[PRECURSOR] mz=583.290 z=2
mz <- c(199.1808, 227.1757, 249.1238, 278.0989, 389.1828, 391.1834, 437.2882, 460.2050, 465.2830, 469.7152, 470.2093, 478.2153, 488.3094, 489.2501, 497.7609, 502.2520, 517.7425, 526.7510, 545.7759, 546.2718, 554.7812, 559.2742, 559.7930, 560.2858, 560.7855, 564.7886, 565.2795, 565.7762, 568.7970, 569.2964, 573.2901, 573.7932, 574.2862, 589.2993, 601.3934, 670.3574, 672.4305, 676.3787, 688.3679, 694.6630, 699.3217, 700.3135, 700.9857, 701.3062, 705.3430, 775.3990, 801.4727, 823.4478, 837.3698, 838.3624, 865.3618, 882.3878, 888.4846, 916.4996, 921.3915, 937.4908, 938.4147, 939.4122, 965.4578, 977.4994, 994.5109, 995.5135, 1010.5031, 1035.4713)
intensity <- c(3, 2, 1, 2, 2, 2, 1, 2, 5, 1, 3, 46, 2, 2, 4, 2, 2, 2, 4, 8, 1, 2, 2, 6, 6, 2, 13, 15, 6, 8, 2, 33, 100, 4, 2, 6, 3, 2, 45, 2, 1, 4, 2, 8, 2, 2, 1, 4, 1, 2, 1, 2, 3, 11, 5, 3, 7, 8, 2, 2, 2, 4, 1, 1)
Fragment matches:
| m/z | ion |
|---|---|
| 391.18 | y3 +DEK |
| 939.41 | y7 |
| 470.21 | y7 2+ |
| 526.75 | y8 2+ +I |
| 227.18 | b2 +II |
| 775.40 | b6 |
| 921.39 | y7-H2O |
| 1035.47 | y8-NH3 |
| 517.74 | y8-H2O 2+ |
| 199.18 | a2 |
| 574.29 | precursor-H2O 2+ |
Top candidate: IIQEYQDEK
Reliability: leaning, 75%
Precursor neutral mass: 1164.565 Da

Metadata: Sample species: Staphylococcus aureus. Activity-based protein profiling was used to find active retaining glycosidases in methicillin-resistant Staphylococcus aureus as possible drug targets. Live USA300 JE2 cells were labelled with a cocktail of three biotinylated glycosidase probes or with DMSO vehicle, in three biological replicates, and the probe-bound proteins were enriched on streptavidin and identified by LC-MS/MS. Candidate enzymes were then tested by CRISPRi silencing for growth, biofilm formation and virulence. The proteins were cleaved with trypsin. Precursors were fragmented using CID; instrument: LTQ Orbitrap.